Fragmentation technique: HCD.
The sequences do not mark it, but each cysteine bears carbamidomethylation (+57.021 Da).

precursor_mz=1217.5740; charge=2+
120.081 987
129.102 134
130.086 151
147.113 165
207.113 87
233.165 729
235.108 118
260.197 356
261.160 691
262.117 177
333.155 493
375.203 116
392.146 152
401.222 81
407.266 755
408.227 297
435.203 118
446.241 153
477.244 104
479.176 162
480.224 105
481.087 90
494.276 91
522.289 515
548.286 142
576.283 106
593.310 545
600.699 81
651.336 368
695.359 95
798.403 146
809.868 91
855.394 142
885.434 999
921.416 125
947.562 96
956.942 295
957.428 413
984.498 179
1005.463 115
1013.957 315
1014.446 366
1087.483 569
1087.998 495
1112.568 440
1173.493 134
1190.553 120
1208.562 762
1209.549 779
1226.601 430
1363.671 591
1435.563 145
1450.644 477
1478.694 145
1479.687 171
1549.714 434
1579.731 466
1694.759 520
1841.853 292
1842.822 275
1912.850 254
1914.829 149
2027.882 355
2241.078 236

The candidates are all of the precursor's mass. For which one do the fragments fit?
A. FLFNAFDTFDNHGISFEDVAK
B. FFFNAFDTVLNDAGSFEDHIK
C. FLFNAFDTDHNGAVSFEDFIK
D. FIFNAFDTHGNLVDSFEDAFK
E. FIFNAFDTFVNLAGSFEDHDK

(C)
How many b and y ions match? 14 for A, 2 for B, 28 for C, 14 for D and 14 for E.

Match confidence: near certain, 99%
Annotation:
immonium F: 120.081
y1-H2O: 129.102
y1-NH3: 130.086
y1: 147.113
internal SF-CO: 207.113
a2: 233.165
internal SF: 235.108
y2: 260.197
b2: 261.160
internal FN: 262.117
internal FNA: 333.155
internal LFN: 375.203
internal FED: 392.146
y3: 407.266
b3: 408.227
internal LFNA: 446.241
internal FDTD: 479.176
internal FNAF: 480.224
y4: 522.289
b5-NH3: 576.283
b5: 593.310
y5: 651.336
y6: 798.403
b15-H2O++: 809.868
b7: 855.394
y7: 885.434
y16++: 921.416
b17++: 956.942
y8: 984.498
y18-NH3++: 1005.463
y18++: 1013.957
b18++: 1014.446
y19++: 1087.483
y10: 1112.568
parent-H2O++: 1208.562
y11: 1226.601
y12: 1363.671
b13: 1450.644
y13: 1478.694
y13 isotope: 1479.687
b14: 1549.714
y14: 1579.731
y15: 1694.759
y16: 1841.853
b17: 1912.850
b18: 2027.882